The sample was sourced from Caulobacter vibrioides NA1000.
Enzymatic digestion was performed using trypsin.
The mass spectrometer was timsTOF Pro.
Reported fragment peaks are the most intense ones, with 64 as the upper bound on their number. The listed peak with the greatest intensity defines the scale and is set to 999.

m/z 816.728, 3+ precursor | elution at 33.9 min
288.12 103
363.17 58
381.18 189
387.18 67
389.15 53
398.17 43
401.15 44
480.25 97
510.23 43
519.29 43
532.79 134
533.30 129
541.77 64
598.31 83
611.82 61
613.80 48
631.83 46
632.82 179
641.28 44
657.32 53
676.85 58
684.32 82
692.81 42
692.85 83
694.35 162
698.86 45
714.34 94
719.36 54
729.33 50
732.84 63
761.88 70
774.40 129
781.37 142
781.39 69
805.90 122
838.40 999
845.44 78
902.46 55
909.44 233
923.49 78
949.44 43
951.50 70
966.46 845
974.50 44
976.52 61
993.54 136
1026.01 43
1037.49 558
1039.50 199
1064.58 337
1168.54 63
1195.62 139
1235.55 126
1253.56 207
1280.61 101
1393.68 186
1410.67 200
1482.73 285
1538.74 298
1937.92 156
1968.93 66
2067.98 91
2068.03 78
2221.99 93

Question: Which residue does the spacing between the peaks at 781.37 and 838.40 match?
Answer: With a residue mass of 57.02, glycine (G) matches the gap of 57.03.

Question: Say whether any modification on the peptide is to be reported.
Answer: Yes, this peptide has oxidation on M24.

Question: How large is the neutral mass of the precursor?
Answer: 2447.162 Da; that is (m/z − 1.00728) times 3.

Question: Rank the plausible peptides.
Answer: LISGEHVGSLAMSEAGAGSDVVSM[Oxidation]K - secure, 99%

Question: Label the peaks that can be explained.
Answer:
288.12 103 unknown
363.17 58 y3-H2O
381.18 189 y3
387.18 67 unknown
389.15 53 unknown
398.17 43 unknown
401.15 44 unknown
480.25 97 y4
510.23 43 unknown
519.29 43 unknown
532.79 134 b11^2+
533.30 129 unknown
541.77 64 unknown
598.31 83 b12^2+
611.82 61 unknown
613.80 48 unknown
631.83 46 unknown
632.82 179 b13-H2O^2+
641.28 44 unknown
657.32 53 unknown
676.85 58 unknown
684.32 82 unknown
692.81 42 y14^2+
692.85 83 unknown
694.35 162 y6
698.86 45 unknown
714.34 94 unknown
719.36 54 unknown
729.33 50 unknown
732.84 63 unknown
761.88 70 unknown
774.40 129 y8-CH4SO
781.37 142 y7
781.39 69 unknown
805.90 122 b17^2+
838.40 999 y8
845.44 78 y9-CH4SO
902.46 55 y10-CH4SO
909.44 233 y9
923.49 78 unknown
949.44 43 y10-NH3
951.50 70 unknown
966.46 845 y10
974.50 44 unknown
976.52 61 unknown
993.54 136 b10
1026.01 43 unknown
1037.49 558 y11
1039.50 199 unknown
1064.58 337 b11
1168.54 63 unknown
1195.62 139 b12
1235.55 126 y13-H2O
1253.56 207 y13
1280.61 101 unknown
1393.68 186 b14-H2O
1410.67 200 unknown
1482.73 285 b15
1538.74 298 unknown
1937.92 156 unknown
1968.93 66 b21
2067.98 91 b22
2068.03 78 unknown
2221.99 93 y23

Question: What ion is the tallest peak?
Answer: m/z 838.40 is due to y8, that is, the last 8 residues (GSDVVSMK), charge 1+.

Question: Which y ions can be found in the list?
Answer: y3, y4, y6, y7, y8, y9, y10, y11, y13, y14 and y23.

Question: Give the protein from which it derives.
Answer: Isovaleryl-CoA dehydrogenase, mitochondrial (CCNA_02254, A0A0H3C9D3), residues 122 to 146.